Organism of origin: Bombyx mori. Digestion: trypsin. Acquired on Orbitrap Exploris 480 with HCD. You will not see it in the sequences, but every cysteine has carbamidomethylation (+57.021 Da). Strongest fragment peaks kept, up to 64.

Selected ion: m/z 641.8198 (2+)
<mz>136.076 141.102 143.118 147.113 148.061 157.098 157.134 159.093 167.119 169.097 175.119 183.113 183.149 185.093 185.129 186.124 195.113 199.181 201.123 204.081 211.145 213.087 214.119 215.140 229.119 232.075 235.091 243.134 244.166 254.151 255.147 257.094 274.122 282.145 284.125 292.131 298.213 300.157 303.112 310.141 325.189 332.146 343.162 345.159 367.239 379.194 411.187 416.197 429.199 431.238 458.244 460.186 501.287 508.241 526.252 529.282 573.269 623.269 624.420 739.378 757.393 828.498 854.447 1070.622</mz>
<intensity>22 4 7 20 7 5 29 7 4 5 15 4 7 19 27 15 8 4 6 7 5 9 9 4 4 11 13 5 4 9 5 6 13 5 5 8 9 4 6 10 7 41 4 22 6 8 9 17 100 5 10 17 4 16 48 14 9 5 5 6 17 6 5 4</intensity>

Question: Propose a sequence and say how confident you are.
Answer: AIICAIDPPPSE
Conf.: 0.99

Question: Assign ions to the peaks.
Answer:
y4: 429.199
y5: 526.252
y3: 332.146
a2: 157.134
b2: 185.129
internal ICA: 345.159
internal PS: 185.093
b7: 757.393
internal CAID: 460.186
y5-18: 508.241
b5: 529.282
y2: 235.091
internal IC: 274.122
internal CA: 232.075
internal DPP: 310.141
b4: 458.244
internal DP: 213.087
b3: 298.213
y4-18: 411.187
internal PP: 195.113
internal CA-28: 204.081
y1: 148.061
b7-18: 739.378
internal ID-28: 201.123
internal PS-28: 157.098
internal PPS: 282.145
y6-18: 623.269
b8: 854.447
a5: 501.287
internal AID: 300.157
internal ID: 229.119
b2-18: 167.119

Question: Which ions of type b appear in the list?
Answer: b2, b3, b4, b5, b7 and b8.

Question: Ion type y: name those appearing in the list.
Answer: y1, y2, y3, y4 and y5.

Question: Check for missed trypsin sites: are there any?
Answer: None were missed.

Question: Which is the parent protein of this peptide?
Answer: Winged helix-turn-helix domain-containing protein (A0A8R2AKZ9), residues 568 to 579 (not unique: other genes encoding it, 1).